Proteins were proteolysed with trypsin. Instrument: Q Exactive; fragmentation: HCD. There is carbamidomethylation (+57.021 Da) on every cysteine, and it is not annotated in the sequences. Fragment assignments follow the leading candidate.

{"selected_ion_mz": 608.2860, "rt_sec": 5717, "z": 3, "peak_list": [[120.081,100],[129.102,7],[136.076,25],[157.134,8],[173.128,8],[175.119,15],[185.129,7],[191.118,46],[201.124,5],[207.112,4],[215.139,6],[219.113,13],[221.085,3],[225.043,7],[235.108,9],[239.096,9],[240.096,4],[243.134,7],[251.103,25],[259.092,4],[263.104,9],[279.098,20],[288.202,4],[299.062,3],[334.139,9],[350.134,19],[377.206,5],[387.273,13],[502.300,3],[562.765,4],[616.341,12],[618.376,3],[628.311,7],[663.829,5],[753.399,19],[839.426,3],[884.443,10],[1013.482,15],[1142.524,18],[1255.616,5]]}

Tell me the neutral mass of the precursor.
Using (m/z − 1.00728) × 3, the mass is 1821.836 Da.

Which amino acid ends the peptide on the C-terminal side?
Arginine, symbol R.

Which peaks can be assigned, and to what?
mz,ion
175.119,y1+ +R
288.202,y2+ +L
387.273,y3+ +V
502.300,y4+ +D
616.341,y5+ +N
753.399,y6+ +H
377.206,y6++
884.443,y7+ +M
1013.482,y8+ +E
1142.524,y9+ +E
1255.616,y10+ +L
628.311,y10++
663.829,y11++ +A
219.113,b2+ +AF
334.139,b3+ +D
562.765,y9-H2O++
191.118,a2+
157.134,int AL-CO
185.129,int AL
207.112,int YA-CO
215.139,int LE-CO
235.108,int YA
243.134,int LE
251.103,int DY-CO
259.092,int EE
263.104,int FD
279.098,int DY
350.134,int DYA
120.081,imm(F)
136.076,imm(Y)

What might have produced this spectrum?
AFDYALEEMHNDVLR
Match confidence: 99%
Competing matches: nothing close

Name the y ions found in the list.
y1, y2, y3, y4, y5, y6, y7, y8, y9, y10 and y11.

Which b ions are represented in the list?
b2 and b3.

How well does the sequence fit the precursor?
The calculated m/z is 608.2858, so the error is +0.3 ppm.